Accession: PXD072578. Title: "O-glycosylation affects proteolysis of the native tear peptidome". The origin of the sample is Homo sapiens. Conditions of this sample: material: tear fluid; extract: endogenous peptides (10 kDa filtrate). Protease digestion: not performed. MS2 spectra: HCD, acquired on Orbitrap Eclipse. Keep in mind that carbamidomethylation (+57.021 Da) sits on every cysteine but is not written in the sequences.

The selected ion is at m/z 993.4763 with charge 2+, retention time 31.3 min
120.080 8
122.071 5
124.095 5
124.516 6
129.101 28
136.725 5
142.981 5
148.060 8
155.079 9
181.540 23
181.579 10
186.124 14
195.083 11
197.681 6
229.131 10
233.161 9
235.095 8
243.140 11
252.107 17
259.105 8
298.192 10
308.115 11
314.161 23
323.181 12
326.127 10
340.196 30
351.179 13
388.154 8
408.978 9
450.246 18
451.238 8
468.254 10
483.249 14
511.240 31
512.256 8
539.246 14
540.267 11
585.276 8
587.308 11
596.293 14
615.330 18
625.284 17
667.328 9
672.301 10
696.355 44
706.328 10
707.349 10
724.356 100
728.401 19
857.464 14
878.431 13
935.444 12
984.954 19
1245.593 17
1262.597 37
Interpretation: GKGMHGGVPGGKQFIENGSE
Estimated confidence: fairly confident
Modifications: none; Monoisotopic mass: 1984.9425 Da; Precursor error: -2.2 ppm; Bond coverage: 8 of 19; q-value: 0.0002; Neutral mass: 1984.938 Da; Residues the ladder does not order: G1-K2, G3-H5, P9-G10, K12-G18
Annotated peaks:
m/z 148.06: y1
m/z 235.10: y2
m/z 1262.60: y12
m/z 186.12: b2
m/z 511.24: b5
m/z 625.28: b7
m/z 724.36: b8
m/z 878.43: b10
m/z 935.44: b11
m/z 388.15: y4-H2O
m/z 1245.59: y12-NH3
m/z 587.31: b13-H2O 2+
m/z 483.25: a5
m/z 696.36: a8
m/z 984.95: parent-NH3 2+
m/z 252.11: int. HGG
m/z 259.11: int. NGS
m/z 326.13: int. GMH
m/z 340.20: int. PGGK
m/z 351.18: int. HGGV
m/z 468.25: int. PGGKQ
m/z 120.08: Imm-F